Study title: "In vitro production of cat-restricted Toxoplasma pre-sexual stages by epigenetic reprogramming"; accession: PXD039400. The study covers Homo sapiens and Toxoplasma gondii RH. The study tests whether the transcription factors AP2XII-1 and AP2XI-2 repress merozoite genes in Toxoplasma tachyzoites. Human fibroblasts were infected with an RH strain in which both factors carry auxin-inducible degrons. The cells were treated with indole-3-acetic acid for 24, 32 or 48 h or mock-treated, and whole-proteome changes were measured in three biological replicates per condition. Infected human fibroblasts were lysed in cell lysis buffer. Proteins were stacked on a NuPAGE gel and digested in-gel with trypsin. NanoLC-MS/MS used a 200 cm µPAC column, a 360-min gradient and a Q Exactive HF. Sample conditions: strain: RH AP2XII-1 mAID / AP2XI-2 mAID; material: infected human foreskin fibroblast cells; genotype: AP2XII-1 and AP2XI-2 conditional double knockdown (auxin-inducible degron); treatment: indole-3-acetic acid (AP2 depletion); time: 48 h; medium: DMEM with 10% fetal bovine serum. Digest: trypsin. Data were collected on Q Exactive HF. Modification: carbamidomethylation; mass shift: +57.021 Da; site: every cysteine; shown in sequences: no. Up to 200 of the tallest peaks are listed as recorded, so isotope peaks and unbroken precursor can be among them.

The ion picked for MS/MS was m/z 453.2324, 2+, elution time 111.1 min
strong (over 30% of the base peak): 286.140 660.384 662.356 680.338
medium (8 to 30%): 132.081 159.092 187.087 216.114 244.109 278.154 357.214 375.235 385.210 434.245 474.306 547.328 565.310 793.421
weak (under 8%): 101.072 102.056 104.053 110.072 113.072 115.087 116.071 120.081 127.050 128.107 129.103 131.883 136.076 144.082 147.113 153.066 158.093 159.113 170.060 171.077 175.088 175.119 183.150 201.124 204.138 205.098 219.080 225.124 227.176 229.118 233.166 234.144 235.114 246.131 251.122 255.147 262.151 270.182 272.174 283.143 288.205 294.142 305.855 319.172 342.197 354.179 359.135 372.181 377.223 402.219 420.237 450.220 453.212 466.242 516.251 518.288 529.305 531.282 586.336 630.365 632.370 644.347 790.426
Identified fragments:
- 147.113: y1+
- 278.154: y2+
- 377.223: y3+
- 434.245: y4+
- 547.328: y5+
- 662.356: y6+
- 244.109: b2+
- 359.135: b3+
- 129.103: y1-H2O+
- 644.347: y6-H2O+
- 216.114: a2+
- 270.182: int LGV
- 286.140: int DLG
- 385.210: int DLGV
- 104.053: Imm-M
- 159.092: Imm-W
Candidate: GWDLGVMK
Probability correct: 0.99
Modified residues: none | Formula: C41H64N10O11S | Precursor mass error: +2.8 ppm | Share of listed intensity explained: 48% | Backbone bonds with an ion: 6 of 7 | Observed mass: 904.450 Da